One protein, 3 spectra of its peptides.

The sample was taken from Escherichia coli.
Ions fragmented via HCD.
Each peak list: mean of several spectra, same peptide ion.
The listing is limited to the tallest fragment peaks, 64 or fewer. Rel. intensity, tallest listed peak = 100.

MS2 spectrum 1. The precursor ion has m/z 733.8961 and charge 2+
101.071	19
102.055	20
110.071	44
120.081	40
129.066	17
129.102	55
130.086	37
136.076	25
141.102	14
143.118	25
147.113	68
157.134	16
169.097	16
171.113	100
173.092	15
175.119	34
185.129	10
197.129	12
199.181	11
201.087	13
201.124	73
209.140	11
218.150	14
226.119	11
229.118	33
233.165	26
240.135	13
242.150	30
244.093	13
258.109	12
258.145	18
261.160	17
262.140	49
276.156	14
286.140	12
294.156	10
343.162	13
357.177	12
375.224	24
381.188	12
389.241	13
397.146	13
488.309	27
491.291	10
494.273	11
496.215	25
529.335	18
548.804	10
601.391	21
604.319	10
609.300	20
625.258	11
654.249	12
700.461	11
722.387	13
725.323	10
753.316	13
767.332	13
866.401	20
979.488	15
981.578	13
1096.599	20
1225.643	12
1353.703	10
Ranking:
1. IGAEN[Deamidated]SGHVILLDK - very strong
Peak assignments:
101.071  int. GA-CO
102.055  Imm-E
110.071  Imm-H
129.066  int. GA
129.102  y1-H2O
130.086  y1-NH3
143.118  a2
147.113  y1
171.113  b2
173.092  int. AE-CO
201.087  int. AE
201.124  int. LD-CO
229.118  int. LD
242.150  b3
258.109  int. GAE
262.140  y2
294.156  int. GHV
375.224  y3
381.188  int. SGHV
397.146  int. N[Deamidated]SGH
488.309  y4
491.291  y9++
548.804  y10++
601.391  y5
604.319  y11-H2O++
700.461  y6
767.332  b8
866.401  b9
979.488  b10
981.578  y9
1096.599  y10
1225.643  y11
1353.703  y13

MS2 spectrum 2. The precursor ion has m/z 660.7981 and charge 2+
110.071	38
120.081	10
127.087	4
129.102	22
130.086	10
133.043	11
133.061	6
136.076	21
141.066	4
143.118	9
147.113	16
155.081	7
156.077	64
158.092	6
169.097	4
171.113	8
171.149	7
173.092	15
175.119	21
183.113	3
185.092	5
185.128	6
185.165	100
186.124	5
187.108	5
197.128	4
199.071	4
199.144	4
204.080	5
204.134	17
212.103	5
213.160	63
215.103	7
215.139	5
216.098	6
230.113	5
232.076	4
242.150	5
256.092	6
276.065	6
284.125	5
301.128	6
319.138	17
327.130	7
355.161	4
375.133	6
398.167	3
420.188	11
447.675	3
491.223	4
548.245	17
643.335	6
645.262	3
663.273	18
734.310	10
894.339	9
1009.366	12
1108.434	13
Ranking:
1. IVVDC[Carbamidomethyl]AN[Deamidated]GATYH - very strong
Peak assignments:
110.071  Imm-H
133.043  Imm-C(cam)
136.076  Imm-Y
155.081  int. AT-H2O
156.077  y1
171.149  int. VV-CO
173.092  int. AT
185.165  a2
187.108  int. VD-CO
199.144  int. VV
204.080  int. C[Carbamidomethyl]A-CO
212.103  int. GAT-H2O
213.160  b2
215.103  int. VD
230.113  int. GAT
232.076  int. C[Carbamidomethyl]A
276.065  int. DC[Carbamidomethyl]
301.128  y2-H2O
319.138  y2
375.133  int. VDC[Carbamidomethyl]
420.188  y3
447.675  y8++
491.223  y4
548.245  y5
645.262  y6-H2O
663.273  y6
734.310  y7
894.339  y8
1009.366  y9
1108.434  y10

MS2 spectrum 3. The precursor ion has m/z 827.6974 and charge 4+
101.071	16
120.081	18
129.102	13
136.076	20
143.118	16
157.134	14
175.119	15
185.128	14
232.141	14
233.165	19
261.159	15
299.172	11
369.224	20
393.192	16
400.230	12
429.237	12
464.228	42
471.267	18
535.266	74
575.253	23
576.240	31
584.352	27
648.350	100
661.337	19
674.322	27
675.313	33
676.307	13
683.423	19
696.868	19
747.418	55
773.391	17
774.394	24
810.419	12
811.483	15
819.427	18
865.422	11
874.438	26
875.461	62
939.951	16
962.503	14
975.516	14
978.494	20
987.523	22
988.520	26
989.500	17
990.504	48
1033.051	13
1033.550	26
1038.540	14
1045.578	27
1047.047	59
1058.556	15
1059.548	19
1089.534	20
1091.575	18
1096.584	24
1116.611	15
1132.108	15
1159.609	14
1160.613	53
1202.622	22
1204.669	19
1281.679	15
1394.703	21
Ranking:
1. IGAENSGHVILLDKTTTGDGIVAGLQVLAAM[Oxidation]AR - very strong
Peak assignments:
101.071  Imm-Q
143.118  a2
157.134  int. LA-CO
175.119  y1
185.128  int. LA
299.172  int. GLQ
393.192  y3
400.230  y4-CH4SO
464.228  y4
471.267  y5-CH4SO
535.266  y5
584.352  y6-CH4SO
648.350  y6
683.423  y7-CH4SO
747.418  y7
811.483  y8-CH4SO
865.422  b9
978.494  b10
990.504  b20++
1038.540  b21-NH3++
1045.578  y10
1047.047  b21++
1091.575  b11
1096.584  b22++
1116.611  y11
1132.108  b23++
1160.613  b24++
1204.669  b12

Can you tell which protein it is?
Phosphoglucosamine mutase (glmM, P31120).

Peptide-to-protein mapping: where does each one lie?
IVVDCANGATYH (177-188), IGAENSGHVILLDK (322-335), IGAENSGHVILLDKTTTGDGIVAGLQVLAAMAR (322-354).

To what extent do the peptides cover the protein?
45 of the 445 residues, or 10%.